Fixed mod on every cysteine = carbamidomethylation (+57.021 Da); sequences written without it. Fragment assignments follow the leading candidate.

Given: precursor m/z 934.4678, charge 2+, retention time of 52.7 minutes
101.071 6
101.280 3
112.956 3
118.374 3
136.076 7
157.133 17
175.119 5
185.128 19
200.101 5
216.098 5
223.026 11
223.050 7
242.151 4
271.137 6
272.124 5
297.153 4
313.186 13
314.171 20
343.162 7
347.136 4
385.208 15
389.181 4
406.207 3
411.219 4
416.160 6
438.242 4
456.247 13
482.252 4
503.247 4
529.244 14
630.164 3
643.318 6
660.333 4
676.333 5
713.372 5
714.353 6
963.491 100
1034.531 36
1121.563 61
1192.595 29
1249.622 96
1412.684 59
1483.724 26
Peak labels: imm Y = 136.076, a2 = 157.133, y1 = 175.119, b2 = 185.128, GAS internal = 216.098, Q[Deamidated]AA internal = 272.124, b3 = 314.171, SAPS internal = 343.162, b4 = 385.208, b5 = 456.247, y9^2+ = 482.252, b7 = 676.333, y9 = 963.491, y10 = 1034.531, y11 = 1121.563, y12 = 1192.595, y13 = 1249.622, y14 = 1412.684, y15 = 1483.724
Sequences that fit:
1) ALQ[Deamidated]AAYGASAPSMTSATLR | 99%
PTMs: deamidation on Q3
Molecular formula: C79H130N22O28S
Theoretical neutral mass: 1866.9146 Da
Mass error: +3.5 ppm
Matched intensity: 80%
Stretches of unproven order: A1-L2, P11-L18

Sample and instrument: Sample: Homo sapiens. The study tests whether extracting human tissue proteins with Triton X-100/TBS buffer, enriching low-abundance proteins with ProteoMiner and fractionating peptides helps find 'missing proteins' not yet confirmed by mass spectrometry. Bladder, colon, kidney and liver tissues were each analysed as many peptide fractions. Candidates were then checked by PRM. Conditions of this sample: material: liver tissue; method: LC-MS/MS, Q Exactive HF. Peptides were produced with trypsin as the protease. Peptide fragmentation: HCD.